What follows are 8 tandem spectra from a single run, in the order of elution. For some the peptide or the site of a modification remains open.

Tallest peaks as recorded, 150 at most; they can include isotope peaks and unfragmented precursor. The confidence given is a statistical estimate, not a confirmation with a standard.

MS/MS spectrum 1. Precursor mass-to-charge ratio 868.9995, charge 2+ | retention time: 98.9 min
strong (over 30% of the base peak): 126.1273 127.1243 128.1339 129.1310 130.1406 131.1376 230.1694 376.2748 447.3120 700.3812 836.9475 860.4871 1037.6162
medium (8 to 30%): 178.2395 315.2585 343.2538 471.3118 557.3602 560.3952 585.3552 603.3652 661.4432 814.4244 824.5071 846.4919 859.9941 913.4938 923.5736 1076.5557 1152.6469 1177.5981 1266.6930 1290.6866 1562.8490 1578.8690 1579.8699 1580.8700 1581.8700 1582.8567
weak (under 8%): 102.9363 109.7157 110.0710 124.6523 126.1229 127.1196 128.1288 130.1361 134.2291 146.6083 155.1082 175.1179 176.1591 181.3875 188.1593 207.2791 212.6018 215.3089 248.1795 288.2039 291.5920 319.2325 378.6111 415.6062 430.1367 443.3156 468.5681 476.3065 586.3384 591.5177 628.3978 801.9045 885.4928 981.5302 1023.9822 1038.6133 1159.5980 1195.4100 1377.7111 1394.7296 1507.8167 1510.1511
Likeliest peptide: (tmt)-LQNN(deam)NVYTIAK(tmt)
Match confidence: 99%
Next best: none
Labelled peaks: y1 = 376.2748, y2 = 447.3120, y3 = 560.3952, y4 = 661.4432, y5 = 824.5071, y6 = 923.5736, y7 = 1037.6162, y8 = 1152.6469, y9 = 1266.6930, b1 = 343.2538, b2 = 471.3118, b3 = 585.3552, b4 = 700.3812, b5 = 814.4244, b6 = 913.4938, b7 = 1076.5557, b8 = 1177.5981, b9 = 1290.6866, y10-NH3 = 1377.7111, b8-H2O = 1159.5980, a1 = 315.2585, a2 = 443.3156, a3 = 557.3602, a6 = 885.4928, precursor-H2O++ = 859.9941, precursor-NH3++ = 860.4871, tag ion = 230.1694, reporter ion = 126.1229, reporter ion = 126.1273, reporter ion = 127.1196, reporter ion = 127.1243, reporter ion = 128.1288, reporter ion = 128.1339, reporter ion = 129.1310, reporter ion = 130.1361, reporter ion = 130.1406, reporter ion = 131.1376, y7 isotope = 1038.6133

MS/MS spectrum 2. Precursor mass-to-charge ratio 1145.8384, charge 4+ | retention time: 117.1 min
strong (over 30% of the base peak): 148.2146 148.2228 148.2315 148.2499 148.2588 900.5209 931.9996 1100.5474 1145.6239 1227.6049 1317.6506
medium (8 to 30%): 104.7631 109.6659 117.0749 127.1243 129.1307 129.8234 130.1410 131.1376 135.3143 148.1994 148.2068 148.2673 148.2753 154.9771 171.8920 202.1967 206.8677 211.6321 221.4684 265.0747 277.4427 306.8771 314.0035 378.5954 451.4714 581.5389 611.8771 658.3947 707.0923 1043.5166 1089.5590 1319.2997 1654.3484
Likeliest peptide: (tmt)-LLDSLEPPGEPGPSTNIPENDTVDGRDEK(tmt)PAASDSSGK(tmt) selected as M+1
Match confidence: 55%
Next best: none of these (confidence 45%)
Labelled peaks: y14++ = 931.9996, y28+++ = 1100.5474, b4 = 658.3947, b6 = 900.5209, reporter ion = 127.1243, reporter ion = 129.1307, reporter ion = 130.1410, reporter ion = 131.1376

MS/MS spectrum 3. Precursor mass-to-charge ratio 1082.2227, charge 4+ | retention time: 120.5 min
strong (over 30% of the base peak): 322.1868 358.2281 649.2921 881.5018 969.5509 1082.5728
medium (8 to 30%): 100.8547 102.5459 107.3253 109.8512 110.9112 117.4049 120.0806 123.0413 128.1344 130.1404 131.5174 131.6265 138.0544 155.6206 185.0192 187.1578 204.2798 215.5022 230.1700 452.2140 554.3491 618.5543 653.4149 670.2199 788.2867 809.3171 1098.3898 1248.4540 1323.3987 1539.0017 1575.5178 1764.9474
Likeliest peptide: (tmt)-QPVVNNPC(cam)GTNN(deam)GGC(cam)SHLC(cam)LITAGGNGFTC(cam)EC(cam)PDDFR
Match confidence: 35%
Next best: (tmt)-QPVVNNPC(cam)GTNNGGC(cam)SHLC(cam)LITAGGN(deam)GFTC(cam)EC(cam)PDDFR (confidence 15%); (tmt)-QPVVNNPC(cam)GTN(deam)NGGC(cam)SHLC(cam)LITAGGNGFTC(cam)EC(cam)PDDFR (confidence 5%); none of these (confidence 45%)
Labelled peaks for the leading candidate: y2 = 322.1868, y5 = 649.2921, y6 = 809.3171, y8 = 1098.3898, b1 = 358.2281, b3 = 554.3491, b4 = 653.4149, b6 = 881.5018, imm(F) = 120.0806, tag ion = 230.1700, reporter ion = 128.1344, reporter ion = 130.1404

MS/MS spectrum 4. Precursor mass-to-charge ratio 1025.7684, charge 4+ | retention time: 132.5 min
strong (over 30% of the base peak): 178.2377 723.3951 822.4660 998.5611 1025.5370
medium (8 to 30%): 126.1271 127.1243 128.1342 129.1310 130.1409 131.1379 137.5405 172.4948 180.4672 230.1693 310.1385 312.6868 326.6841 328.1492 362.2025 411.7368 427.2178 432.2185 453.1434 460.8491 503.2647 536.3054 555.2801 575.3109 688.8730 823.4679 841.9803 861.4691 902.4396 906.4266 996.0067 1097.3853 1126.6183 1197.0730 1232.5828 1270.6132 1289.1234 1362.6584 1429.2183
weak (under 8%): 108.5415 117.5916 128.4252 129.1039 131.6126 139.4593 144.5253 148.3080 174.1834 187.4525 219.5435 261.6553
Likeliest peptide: (tmt)-N(deam)GLHAVPTEVQFLAGTEDK(tmt)DC(cam)PEAEAPLDC(cam)K(tmt)
Match confidence: 80%
Next best: none of these (confidence 20%)
Labelled peaks: y2 = 536.3054, y5 = 861.4691, y13++ = 996.0067, y17++ = 1197.0730, y18++ = 1232.5828, y19++ = 1289.1234, y20++ = 1362.6584, b4++ = 326.6841, b5 = 723.3951, b5++ = 362.2025, b6 = 822.4660, b6++ = 411.7368, b9++ = 575.3109, b11++ = 688.8730, internal-PTE-H2O = 310.1385, internal-PTE = 328.1492, internal-VPTE = 427.2178, internal-PTEVQ = 555.2801, tag ion = 230.1693, reporter ion = 126.1271, reporter ion = 127.1243, reporter ion = 128.1342, reporter ion = 129.1310, reporter ion = 130.1409, reporter ion = 131.1379, b6 isotope = 823.4679

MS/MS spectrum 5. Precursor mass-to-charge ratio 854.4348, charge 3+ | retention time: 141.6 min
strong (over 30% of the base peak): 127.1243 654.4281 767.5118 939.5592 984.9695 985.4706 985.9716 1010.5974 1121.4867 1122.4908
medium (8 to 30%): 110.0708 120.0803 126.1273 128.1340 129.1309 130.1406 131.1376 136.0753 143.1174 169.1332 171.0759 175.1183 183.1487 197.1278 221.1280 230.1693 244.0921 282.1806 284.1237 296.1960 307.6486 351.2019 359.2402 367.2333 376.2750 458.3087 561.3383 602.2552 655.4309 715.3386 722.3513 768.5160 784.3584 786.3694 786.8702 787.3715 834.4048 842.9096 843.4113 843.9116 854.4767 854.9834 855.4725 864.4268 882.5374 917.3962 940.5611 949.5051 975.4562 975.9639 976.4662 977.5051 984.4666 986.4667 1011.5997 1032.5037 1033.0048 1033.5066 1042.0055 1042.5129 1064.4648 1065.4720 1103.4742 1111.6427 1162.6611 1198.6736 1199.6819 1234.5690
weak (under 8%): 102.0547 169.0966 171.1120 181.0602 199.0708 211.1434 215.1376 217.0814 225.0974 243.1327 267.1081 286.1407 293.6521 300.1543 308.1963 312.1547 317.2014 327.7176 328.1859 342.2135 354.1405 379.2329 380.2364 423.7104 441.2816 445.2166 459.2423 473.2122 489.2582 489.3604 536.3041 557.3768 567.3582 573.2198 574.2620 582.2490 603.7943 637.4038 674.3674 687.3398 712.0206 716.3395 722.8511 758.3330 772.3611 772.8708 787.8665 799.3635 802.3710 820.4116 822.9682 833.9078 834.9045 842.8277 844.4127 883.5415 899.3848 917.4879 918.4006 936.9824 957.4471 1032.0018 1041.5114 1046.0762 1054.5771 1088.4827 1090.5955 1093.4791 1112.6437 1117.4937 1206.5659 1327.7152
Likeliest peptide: TFSHELSDFGLESTAGDIPVVAIR
Match confidence: 99%
Next best: none
Labelled peaks: y1 = 175.1183, y3 = 359.2402, y4 = 458.3087, y5 = 557.3768, y6 = 654.4281, y6++ = 327.7176, y7 = 767.5118, y8 = 882.5374, y9 = 939.5592, y10 = 1010.5974, y11 = 1111.6427, y12 = 1198.6736, y13 = 1327.7152, b4 = 473.2122, b5 = 602.2552, b6 = 715.3386, b7 = 802.3710, b8 = 917.3962, b9 = 1064.4648, b10 = 1121.4867, b11 = 1234.5690, y3-NH3 = 342.2135, y4-NH3 = 441.2816, y6-NH3 = 637.4038, b7-H2O = 784.3584, b8-H2O = 899.3848, b10-H2O = 1103.4742, a2 = 221.1280, a4 = 445.2166, a5 = 574.2620, a6 = 687.3398, internal-GL-CO = 143.1174, internal-PV-CO = 169.1332, internal-GL = 171.1120, internal-IP-CO = 183.1487, internal-PV = 197.1278, internal-ES-H2O = 199.0708, internal-IP = 211.1434, internal-EL-CO = 215.1376, internal-ES = 217.0814, internal-SH = 225.0974, internal-EL = 243.1327, internal-AGD = 244.0921, internal-HE = 267.1081, internal-GDI = 286.1407, internal-PVV = 296.1960, internal-GLE = 300.1543, internal-SHE = 354.1405, internal-PVVA = 367.2333, imm(E) = 102.0547, imm(H) = 110.0708, imm(F) = 120.0803, reporter ion = 126.1273, reporter ion = 127.1243, reporter ion = 128.1340, reporter ion = 129.1309, reporter ion = 130.1406, reporter ion = 131.1376, y6 isotope = 655.4309, b6 isotope = 716.3395, y7 isotope = 768.5160, y8 isotope = 883.5415, b8 isotope = 918.4006, y9 isotope = 940.5611, y10 isotope = 1011.5997, b9 isotope = 1065.4720, y11 isotope = 1112.6437, b10 isotope = 1122.4908, y12 isotope = 1199.6819

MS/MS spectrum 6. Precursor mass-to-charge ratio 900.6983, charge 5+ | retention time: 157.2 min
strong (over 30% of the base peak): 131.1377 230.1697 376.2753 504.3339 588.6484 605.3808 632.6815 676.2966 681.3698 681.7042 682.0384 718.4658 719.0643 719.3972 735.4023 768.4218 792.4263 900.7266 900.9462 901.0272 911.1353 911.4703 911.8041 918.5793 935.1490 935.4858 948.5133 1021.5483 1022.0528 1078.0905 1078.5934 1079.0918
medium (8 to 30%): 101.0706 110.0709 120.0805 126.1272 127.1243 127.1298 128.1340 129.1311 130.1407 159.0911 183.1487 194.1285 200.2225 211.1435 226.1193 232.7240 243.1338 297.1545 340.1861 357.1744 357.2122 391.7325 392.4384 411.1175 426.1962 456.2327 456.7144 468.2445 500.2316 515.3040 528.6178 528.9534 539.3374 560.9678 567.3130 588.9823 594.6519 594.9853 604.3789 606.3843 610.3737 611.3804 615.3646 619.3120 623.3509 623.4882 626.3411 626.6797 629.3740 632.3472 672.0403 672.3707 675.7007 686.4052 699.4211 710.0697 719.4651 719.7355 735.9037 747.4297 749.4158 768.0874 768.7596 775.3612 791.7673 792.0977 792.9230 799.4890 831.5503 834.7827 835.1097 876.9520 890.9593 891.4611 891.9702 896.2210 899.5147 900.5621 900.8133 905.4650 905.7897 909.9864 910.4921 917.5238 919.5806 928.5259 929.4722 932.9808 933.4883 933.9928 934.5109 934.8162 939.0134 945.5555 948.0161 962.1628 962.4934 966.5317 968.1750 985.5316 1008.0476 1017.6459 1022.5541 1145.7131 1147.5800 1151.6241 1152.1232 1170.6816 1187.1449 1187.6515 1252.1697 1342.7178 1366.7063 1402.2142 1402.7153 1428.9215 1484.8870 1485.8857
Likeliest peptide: (tmt)-DSEDVHSLK(tmt)NPTLFIFAEN(deam)DAVIPLEQVSLLTQK(tmt)
Match confidence: 50%
Next best: (tmt)-DSEDVHSLK(tmt)NPTLFIFAENDAVIPLEQVSLLTQK(tmt) selected as M+1 (confidence 40%)
Deamidation and a 13C precursor both add about 1 Da.
Labelled peaks for the leading candidate: y1 = 376.2753, y2 = 504.3339, y3 = 605.3808, y4 = 718.4658, y5 = 831.5503, y6 = 918.5793, y7 = 1017.6459, y8 = 1145.7131, y11 = 1484.8870, y12++ = 799.4890, b4 = 676.2966, b5 = 775.3612, b6++ = 456.7144, b7++ = 500.2316, b9++ = 735.4023, b10++ = 792.4263, b10+++ = 528.6178, b11+++ = 560.9678, b12+++ = 594.6519, b13++ = 948.0161, b13+++ = 632.3472, b14++ = 1021.5483, b14+++ = 681.3698, b15++ = 1078.0905, b15+++ = 719.0643, b16++ = 1151.6241, b16+++ = 768.0874, b17++ = 1187.1449, b17+++ = 791.7673, b18+++ = 834.7827, b20++ = 1366.7063, b20+++ = 911.4703, b21++ = 1402.2142, b21+++ = 935.1490, b22+++ = 968.1750, b13-H2O++ = 939.0134, internal-IP-CO = 183.1487, internal-IP = 211.1435, internal-LE = 243.1338, internal-PLE = 340.1861, internal-EQV = 357.1744, internal-PLEQ = 468.2445, internal-PLEQV = 567.3130, imm(Q) = 101.0706, imm(H) = 110.0709, imm(F) = 120.0805, tag ion = 230.1697, reporter ion = 126.1272, reporter ion = 127.1243, reporter ion = 127.1298, reporter ion = 128.1340, reporter ion = 129.1311, reporter ion = 130.1407, reporter ion = 131.1377, b10+++ isotope = 528.9534, b12+++ isotope = 594.9853, y3 isotope = 606.3843, b13+++ isotope = 632.6815, b14+++ isotope = 681.7042, b14+++ 2nd isotope = 682.0384, b15+++ isotope = 719.3972, y4 isotope = 719.4651, b15+++ 2nd isotope = 719.7355, b9++ isotope = 735.9037, b16+++ isotope = 768.4218, b16+++ 2nd isotope = 768.7596, b17+++ isotope = 792.0977, b10++ isotope = 792.9230, b18+++ isotope = 835.1097, b20+++ isotope = 911.8041, y6 isotope = 919.5806, b21+++ isotope = 935.4858, b13++ isotope = 948.5133, b14++ isotope = 1022.0528, b14++ 2nd isotope = 1022.5541, b15++ isotope = 1078.5934, b15++ 2nd isotope = 1079.0918, b16++ isotope = 1152.1232, b17++ isotope = 1187.6515, b21++ isotope = 1402.7153, y11 isotope = 1485.8857

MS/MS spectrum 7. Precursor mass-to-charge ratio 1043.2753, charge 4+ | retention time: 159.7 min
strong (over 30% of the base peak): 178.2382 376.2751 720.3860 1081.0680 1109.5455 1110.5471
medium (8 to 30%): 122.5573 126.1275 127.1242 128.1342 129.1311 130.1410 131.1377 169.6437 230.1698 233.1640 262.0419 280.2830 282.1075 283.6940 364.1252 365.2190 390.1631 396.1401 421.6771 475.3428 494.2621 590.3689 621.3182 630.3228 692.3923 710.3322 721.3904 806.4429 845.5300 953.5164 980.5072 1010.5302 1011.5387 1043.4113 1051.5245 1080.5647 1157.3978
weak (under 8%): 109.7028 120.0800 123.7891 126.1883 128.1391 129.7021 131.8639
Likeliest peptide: (tmt)-NYNVPYEPDSVVMAEAPPGIETDLIDVGFTDDVK(tmt) selected as M+2
Match confidence: 90%
Next best: none
Labelled peaks: y1 = 376.2751, y2 = 475.3428, y3 = 590.3689, y5 = 806.4429, y6 = 953.5164, y7 = 1010.5302, y18++ = 1080.5647, b3 = 621.3182, b4 = 720.3860, b6 = 980.5072, b7 = 1109.5455, a4 = 692.3923, internal-PPGI = 365.2190, internal-PYE = 390.1631, internal-PPGIE = 494.2621, imm(F) = 120.0800, tag ion = 230.1698, reporter ion = 126.1275, reporter ion = 127.1242, reporter ion = 128.1342, reporter ion = 128.1391, reporter ion = 129.1311, reporter ion = 130.1410, reporter ion = 131.1377, b4 isotope = 721.3904, y7 isotope = 1011.5387, y18++ isotope = 1081.0680, b7 isotope = 1110.5471

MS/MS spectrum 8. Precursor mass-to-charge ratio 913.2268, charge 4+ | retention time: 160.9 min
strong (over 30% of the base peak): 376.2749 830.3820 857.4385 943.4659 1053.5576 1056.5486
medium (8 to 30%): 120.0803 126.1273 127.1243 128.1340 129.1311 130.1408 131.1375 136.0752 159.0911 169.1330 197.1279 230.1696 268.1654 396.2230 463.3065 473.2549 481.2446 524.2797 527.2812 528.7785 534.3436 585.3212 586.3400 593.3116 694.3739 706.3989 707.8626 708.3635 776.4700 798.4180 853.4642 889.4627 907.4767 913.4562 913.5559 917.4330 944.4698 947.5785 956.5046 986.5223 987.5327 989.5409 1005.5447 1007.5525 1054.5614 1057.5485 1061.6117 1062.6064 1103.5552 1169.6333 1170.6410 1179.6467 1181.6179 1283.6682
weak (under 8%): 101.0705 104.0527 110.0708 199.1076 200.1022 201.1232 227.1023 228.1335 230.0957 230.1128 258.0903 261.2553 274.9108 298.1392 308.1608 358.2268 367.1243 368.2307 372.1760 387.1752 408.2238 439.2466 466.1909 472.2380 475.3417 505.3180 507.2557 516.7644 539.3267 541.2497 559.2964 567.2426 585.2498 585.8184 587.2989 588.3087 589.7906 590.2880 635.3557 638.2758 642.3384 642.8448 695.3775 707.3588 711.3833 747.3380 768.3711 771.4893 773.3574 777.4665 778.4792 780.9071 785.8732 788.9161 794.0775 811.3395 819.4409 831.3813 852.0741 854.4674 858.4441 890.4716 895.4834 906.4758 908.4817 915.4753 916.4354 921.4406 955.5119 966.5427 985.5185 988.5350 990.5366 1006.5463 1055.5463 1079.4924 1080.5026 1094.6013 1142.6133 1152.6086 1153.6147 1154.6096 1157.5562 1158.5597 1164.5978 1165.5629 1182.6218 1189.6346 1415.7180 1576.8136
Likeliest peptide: (tmt)-QN(deam)GGEGGIIINMSSLAGLMPVAQQPVYC(cam)ASK(tmt)
Match confidence: 99%
Next best: none
Labelled peaks: y1 = 376.2749, y2 = 463.3065, y3 = 534.3436, y4 = 694.3739, y5 = 857.4385, y6 = 956.5046, y7 = 1053.5576, y7++ = 527.2812, y8 = 1181.6179, y12++ = 788.9161, y28++++ = 780.9071, b1 = 358.2268, b2 = 473.2549, b4 = 587.2989, b6 = 773.3574, b7 = 830.3820, b8 = 943.4659, b9 = 1056.5486, b10 = 1169.6333, b11 = 1283.6682, y8-NH3 = 1164.5978, b10-NH3 = 1152.6086, a8 = 915.4753, internal-PV-CO = 169.1330, internal-PV = 197.1279, internal-AQ = 200.1022, internal-SL = 201.1232, internal-IN = 228.1335, internal-PVA = 268.1654, internal-PVAQ = 396.2230, internal-PVAQQ = 524.2797, imm(Q) = 101.0705, imm(M) = 104.0527, imm(Y) = 136.0752, tag ion = 230.1696, reporter ion = 126.1273, reporter ion = 127.1243, reporter ion = 128.1340, reporter ion = 129.1311, reporter ion = 130.1408, reporter ion = 131.1375, y4 isotope = 695.3775, b7 isotope = 831.3813, y5 isotope = 858.4441, b8 isotope = 944.4698, y7 isotope = 1054.5614, b9 isotope = 1057.5485, b10-NH3 isotope = 1153.6147, b10-NH3 2nd isotope = 1154.6096, b10 isotope = 1170.6410, y8 isotope = 1182.6218

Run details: Sample origin: Felis catus. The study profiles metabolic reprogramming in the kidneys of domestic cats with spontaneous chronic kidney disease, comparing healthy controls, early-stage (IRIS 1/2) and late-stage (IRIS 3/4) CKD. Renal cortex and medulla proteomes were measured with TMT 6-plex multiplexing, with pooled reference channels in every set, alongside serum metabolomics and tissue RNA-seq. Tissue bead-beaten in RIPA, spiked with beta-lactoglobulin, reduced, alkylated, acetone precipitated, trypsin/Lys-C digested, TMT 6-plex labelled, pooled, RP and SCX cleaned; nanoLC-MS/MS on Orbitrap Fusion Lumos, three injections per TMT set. Digest: trypsin. Mass spectrometer used: Orbitrap Fusion Lumos.